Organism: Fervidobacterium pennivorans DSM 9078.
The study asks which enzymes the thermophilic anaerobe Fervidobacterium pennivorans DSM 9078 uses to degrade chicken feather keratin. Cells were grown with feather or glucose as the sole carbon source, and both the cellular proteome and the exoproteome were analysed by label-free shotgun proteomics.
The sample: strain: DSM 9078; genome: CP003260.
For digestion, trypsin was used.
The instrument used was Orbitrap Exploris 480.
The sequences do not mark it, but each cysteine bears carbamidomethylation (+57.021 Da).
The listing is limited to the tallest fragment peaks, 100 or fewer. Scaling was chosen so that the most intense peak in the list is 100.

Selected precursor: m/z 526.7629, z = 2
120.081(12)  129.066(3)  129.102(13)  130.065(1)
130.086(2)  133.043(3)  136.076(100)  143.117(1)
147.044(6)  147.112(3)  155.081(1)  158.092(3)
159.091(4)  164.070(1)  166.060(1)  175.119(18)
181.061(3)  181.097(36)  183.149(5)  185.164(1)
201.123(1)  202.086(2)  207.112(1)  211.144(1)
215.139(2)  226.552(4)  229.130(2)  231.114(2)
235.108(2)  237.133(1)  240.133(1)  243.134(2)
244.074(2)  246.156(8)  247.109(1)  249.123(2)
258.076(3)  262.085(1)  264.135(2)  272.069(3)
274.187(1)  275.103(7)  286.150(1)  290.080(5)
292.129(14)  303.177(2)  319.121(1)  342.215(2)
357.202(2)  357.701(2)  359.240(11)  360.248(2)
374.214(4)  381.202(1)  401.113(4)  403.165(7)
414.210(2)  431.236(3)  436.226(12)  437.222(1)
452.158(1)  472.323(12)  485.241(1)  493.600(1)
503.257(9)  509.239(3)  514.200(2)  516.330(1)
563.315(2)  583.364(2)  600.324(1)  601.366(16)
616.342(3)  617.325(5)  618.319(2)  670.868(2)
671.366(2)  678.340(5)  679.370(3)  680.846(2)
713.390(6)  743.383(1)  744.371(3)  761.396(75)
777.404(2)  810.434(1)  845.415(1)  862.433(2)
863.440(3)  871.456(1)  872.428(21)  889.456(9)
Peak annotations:
y1 +R	175.119
y2 +A	246.156
y3 +I	359.240
y4 +I	472.323
y5 +E	601.366
y6 +C	761.396
y6^2+	381.202
y7 +Q	889.456
b2 +YQ	292.129
b3 +C	452.158
y1-17	158.092
y2-17	229.130
y3-17	342.215
y6-18	743.383
y6-17	744.371
y7-17	872.428
y7-18^2+	436.226
b2-17	275.103
a2	264.135
int EI-28	215.139
int EI	243.134
int CE-28	262.085
int CE-18	272.069
int CE	290.080
int CEI	403.165
imm. C(cam)	133.043
imm. Y	136.076
ID: YQCEIIAR
Reliability: 99%
Mods: only the fixed ones
Molecular formula: C45H73N13O14S
Theoretical neutral mass: 1051.5121 Da
Precursor mass error: -0.8 ppm
Intensity explained: 63%
Bonds covered: 7 of 7
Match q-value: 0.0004
Organism: Fervidobacterium pennivorans
Measured neutral mass: 1051.511 Da